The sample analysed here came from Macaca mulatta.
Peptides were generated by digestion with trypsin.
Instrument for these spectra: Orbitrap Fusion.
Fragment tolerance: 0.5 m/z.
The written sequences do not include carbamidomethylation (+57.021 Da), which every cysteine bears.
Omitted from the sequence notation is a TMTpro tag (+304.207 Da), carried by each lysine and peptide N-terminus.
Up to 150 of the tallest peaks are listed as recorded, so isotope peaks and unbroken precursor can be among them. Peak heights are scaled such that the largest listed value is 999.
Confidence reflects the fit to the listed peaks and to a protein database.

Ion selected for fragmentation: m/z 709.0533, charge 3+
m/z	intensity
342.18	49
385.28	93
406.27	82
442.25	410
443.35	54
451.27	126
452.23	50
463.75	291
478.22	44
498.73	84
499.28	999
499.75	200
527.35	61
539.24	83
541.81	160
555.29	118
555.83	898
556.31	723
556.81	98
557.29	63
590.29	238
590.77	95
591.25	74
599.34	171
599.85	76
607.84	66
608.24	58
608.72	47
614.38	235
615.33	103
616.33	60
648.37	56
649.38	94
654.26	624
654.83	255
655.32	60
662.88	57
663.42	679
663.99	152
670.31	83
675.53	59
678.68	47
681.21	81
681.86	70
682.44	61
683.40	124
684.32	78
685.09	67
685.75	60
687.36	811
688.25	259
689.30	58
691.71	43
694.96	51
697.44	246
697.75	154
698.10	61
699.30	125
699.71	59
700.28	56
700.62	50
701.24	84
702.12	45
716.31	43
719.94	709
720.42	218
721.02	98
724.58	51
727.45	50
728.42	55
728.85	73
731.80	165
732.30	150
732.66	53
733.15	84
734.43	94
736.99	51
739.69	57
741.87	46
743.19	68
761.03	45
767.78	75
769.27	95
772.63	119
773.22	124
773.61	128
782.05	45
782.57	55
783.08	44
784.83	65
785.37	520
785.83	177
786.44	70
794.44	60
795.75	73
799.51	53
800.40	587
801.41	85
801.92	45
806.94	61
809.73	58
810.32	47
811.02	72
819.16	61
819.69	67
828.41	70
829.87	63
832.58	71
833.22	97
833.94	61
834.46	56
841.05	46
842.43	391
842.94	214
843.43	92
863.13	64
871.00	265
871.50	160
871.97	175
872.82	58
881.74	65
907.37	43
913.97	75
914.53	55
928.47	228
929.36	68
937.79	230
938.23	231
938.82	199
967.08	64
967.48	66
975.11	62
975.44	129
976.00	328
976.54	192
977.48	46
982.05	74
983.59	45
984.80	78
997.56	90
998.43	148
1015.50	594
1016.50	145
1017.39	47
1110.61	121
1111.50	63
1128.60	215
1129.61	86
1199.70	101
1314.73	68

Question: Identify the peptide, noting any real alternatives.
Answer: HLQQDALSQLMNGPIR (confidence 0.99)

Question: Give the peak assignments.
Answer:
m/z 385.28: y3 +PIR
m/z 556.31: y5 +NG
m/z 687.36: y6 +M
m/z 800.40: y7 +L
m/z 928.47: y8 +Q
m/z 1015.50: y9 +S
m/z 1128.60: y10 +L
m/z 1199.70: y11 +A
m/z 1314.73: y12 +D
m/z 555.29: b2 +HL
m/z 683.40: b3 +Q
m/z 406.27: b4²⁺ +Q
m/z 463.75: b5²⁺ +D
m/z 997.56: b6 +A
m/z 499.28: b6²⁺
m/z 1110.61: b7 +L
m/z 555.83: b7²⁺
m/z 599.34: b8²⁺ +S
m/z 663.42: b9²⁺ +Q
m/z 719.94: b10²⁺ +L
m/z 785.37: b11²⁺ +M
m/z 871.00: b13²⁺ +NG
m/z 976.00: b15²⁺ +PI
m/z 539.24: y5-NH3
m/z 670.31: y6-NH3
m/z 794.44: b4-NH3
m/z 590.29: b8-H2O²⁺
m/z 527.35: a2
m/z 442.25: y4 or b1
m/z 842.43: y15²⁺ or b12²⁺
m/z 688.25: y6 13C
m/z 801.41: y7 13C
m/z 929.36: y8 13C
m/z 1016.50: y9 13C
m/z 1111.50: b7 13C
m/z 1129.61: y10 13C

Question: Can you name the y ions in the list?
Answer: y3, y5, y6, y7, y8, y9, y10, y11 and y12.

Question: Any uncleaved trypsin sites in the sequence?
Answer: None present.